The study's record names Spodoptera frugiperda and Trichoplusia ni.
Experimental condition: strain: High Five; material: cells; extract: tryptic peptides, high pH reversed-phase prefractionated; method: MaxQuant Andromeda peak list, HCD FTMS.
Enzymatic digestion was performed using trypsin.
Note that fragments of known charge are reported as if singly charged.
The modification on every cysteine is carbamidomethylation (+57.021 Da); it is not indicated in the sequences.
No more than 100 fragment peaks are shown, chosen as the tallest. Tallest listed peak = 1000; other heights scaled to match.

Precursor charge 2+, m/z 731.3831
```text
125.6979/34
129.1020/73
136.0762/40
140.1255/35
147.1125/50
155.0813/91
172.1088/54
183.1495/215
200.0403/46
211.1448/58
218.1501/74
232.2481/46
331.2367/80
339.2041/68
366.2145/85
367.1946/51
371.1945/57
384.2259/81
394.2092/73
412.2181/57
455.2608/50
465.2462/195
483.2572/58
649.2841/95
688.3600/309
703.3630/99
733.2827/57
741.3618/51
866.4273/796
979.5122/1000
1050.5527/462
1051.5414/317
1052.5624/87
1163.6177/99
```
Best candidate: GSGPLALYDDAALAK (confident, 99%)
Molecular formula: C65H104N16O22
Backbone bonds with an ion: 8 of 14
Species: Trichoplusia ni
Ion assignments: y1 at 147.11, y2 at 218.15, y3 at 331.24, y7 at 703.36, y8 at 866.43, y9 at 979.51, y10 at 1050.55, y11 at 1163.62, b5 at 412.22, b6 at 483.26, y1-H2O at 129.10, b5-H2O at 394.21, b6-H2O at 465.25, a5 at 384.23, a6 at 455.26, int. GP at 155.08, int. PL-CO at 183.15, int. PL at 211.14, int. GPLA at 339.20, int. DAAL at 371.19, imm Y at 136.08